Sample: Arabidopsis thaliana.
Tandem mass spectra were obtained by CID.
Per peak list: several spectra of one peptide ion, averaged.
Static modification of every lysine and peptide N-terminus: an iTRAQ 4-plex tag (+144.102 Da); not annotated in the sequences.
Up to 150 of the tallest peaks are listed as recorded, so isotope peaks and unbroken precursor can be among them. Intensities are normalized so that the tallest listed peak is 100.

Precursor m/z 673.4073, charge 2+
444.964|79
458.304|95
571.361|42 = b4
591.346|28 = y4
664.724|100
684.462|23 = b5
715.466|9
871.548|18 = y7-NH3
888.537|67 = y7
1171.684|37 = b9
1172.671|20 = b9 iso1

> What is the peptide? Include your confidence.
VVDLLAPYRR
Estimated probability: 99%

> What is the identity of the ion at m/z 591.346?
Ion: y4. m/z: 591.346. Corresponds to the last 4 residues (PYRR), charge 1+.

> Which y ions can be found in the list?
y4 and y7.